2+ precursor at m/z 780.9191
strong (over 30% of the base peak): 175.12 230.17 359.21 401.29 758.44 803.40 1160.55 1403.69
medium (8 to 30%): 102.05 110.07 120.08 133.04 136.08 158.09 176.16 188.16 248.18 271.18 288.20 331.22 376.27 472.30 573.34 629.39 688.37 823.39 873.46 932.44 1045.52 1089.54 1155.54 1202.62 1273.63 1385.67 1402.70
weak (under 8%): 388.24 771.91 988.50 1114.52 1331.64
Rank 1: [TMT6plex]-ELTDDELDIIR (almost certain)
Chemical formula: C64[13C]4H114N15[15N]O25
Explained intensity: 70%
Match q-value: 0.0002
Protein: Origin recognition complex subunit 3 (NEMVEDRAFT_v1g105739, A7S5P8)
Position in protein: 156-166
Taxon: Nematostella vectensis
Neutral mass: 1559.824 Da
Stretches of unproven order: none
Fragment assignments: y1 (175.12) | y2 (288.20) | y3 (401.29) | y5 (629.39) | y6 (758.44) | y7 (873.46) | y8 (988.50) | y9 (1089.54) | y10 (1202.62) | b1 (359.21) | b2 (472.30) | b3 (573.34) | b4 (688.37) | b5 (803.40) | b6 (932.44) | b7 (1045.52) | b8 (1160.55) | b9 (1273.63) | y1-NH3 (158.09) | y2-NH3 (271.18) | a1 (331.22) | parent-H2O^2 (771.91) | imm(E) (102.05) | cleaved tag (230.17)

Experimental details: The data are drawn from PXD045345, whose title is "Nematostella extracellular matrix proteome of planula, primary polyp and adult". Sample source (organism): Nematostella vectensis. Sample conditions: material: decellularized mesoglea (extracellular matrix). Proteins were digested with trypsin. The instrument in this experiment was Q Exactive.